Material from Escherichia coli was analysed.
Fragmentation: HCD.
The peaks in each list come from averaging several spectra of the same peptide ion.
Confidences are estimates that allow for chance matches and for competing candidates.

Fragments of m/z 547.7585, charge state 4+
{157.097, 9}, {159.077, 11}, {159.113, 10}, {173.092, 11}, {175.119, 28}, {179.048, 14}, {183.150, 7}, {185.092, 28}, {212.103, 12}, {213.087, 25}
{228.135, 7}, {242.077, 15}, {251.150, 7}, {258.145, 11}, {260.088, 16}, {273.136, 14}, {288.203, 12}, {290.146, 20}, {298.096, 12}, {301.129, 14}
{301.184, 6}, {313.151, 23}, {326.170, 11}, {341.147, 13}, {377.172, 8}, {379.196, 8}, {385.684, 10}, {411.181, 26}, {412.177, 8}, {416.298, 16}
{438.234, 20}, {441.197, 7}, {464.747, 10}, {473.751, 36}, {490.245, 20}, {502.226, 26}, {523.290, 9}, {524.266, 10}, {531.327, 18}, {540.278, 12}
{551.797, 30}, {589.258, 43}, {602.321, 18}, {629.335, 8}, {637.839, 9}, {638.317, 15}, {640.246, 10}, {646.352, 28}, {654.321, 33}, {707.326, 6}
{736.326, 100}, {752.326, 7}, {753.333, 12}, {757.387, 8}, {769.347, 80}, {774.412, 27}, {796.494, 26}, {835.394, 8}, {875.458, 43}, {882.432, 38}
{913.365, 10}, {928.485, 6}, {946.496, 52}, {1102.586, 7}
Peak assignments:
mz,ion
175.119,y(1) +R
288.203,y(2) +L
416.298,y(3) +K
531.327,y(4) +D
646.352,y(5) +D
774.412,y(6) +Q
875.458,y(7) +T
438.234,y(7)^2
946.496,y(8) +A
473.751,y(8)^2
523.290,y(9)^2 +V
1102.586,y(10) +G
551.797,y(10)^2
602.321,y(11)^2 +T
637.839,y(12)^2 +A
411.181,b(3) +IC(cam)H
524.266,b(4) +L
757.387,y(6)-17
379.196,y(6)-17^2
928.485,y(8)-18
464.747,y(8)-18^2
157.097,internal-GV
159.077,internal-TG
173.092,internal-AT
228.135,internal-GVA
251.150,internal-HL
258.145,internal-TGV
298.096,internal-C(cam)H
Leading candidate: IC(cam)HLN(deam)N(deam)C(cam)ATGVATQDDKLR 0.99
PTMs: carbamidomethylation on C2, deamidation on N5, deamidation on N6 and carbamidomethylation on C7
Molecular formula: C88H146N28O33S2
Monoisotopic mass: 2187.0049 Da
Backbone bonds with an ion: 14 of 18
Species: Escherichia coli
Order not shown by the fragments: I1-H3, N5-C7